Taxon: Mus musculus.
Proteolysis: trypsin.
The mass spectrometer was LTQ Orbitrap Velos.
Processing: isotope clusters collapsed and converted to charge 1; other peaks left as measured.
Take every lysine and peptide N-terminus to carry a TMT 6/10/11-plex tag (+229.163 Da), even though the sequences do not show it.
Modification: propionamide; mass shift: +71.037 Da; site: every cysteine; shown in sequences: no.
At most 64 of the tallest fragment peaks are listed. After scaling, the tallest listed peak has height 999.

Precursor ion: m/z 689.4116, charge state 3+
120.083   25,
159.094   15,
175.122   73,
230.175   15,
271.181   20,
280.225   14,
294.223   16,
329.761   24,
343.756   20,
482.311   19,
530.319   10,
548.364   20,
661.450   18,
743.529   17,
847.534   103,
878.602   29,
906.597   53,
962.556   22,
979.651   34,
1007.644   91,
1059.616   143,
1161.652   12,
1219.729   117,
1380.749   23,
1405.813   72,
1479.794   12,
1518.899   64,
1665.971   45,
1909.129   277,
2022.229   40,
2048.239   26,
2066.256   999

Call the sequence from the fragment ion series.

The uncharged mass of the precursor at m/z 689.4116 (3+) is 2065.213 Da.

y ions, from the C-terminus, starting at water plus a proton (19.018):
y1 175.122: +156.104 = R
y? 548.364: +373.242 = a gap, not read here
y? 661.450: +113.086 = L/I
y? 847.534: +186.084 = W
y? 962.556: +115.022 = D
y? 1059.616: +97.060 = P
y? 1380.749: +321.133 = perhaps C(+71.04) + F (order unknown)
What is left from the last y ion to MH+: 685.47 = perhaps K(+229.16) + V, after taking off the terminal +229.16 (order unknown)

b series, read from the N-terminus, starting from a proton (1.007):
b? 743.529: +742.522 = perhaps K(+229.16) + R, after taking off the terminal +229.16 (order unknown)
b? 906.597: +163.068 = Y
b? 1007.644: +101.047 = T
b? 1219.729: +212.085 = perhaps D + P (order unknown)
b? 1405.813: +186.084 = W
b? 1518.899: +113.086 = L/I
b? 1665.971: +147.072 = F
Delta mass, final b ion to full peptide (MH+ minus water): 382.24 = a gap, not read here

Between the cleavages of b 743.529 and y 1380.749, by the precursor mass: 57.05 = G
Between the cleavages of b 1665.971 and y 175.122, by the precursor mass: 226.13 = a gap, not read here

Putting the steps together: (685.47 Da)GYTPDWLF(226.13 Da)R. This is not a full sequence. Mass does not tell L from I, so L stands for either.

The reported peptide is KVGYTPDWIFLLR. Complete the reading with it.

[TMT6plex]-K[TMT6plex]V weighs 685.489, for the gap of 685.47.
LL weighs 226.168, for the gap of 226.13.
Total: 2065.213 Da calculated, 2065.213 Da from the precursor.

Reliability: 0.99
Assignments: imm. F at 120.083, imm. W at 159.094, y1 at 175.122, tag ion at 230.175, y2-17 at 271.181, b1^2 at 294.223, b2^2 at 343.756, y4 at 548.364, y5 at 661.450, b3 at 743.529, y6 at 847.534, a4 at 878.602, b4 at 906.597, y7 at 962.556, a5 at 979.651, b5 at 1007.644, y8 at 1059.616, b7 at 1219.729, y11 at 1380.749, b8 at 1405.813, b9 at 1518.899, b10 at 1665.971, parent at 2066.256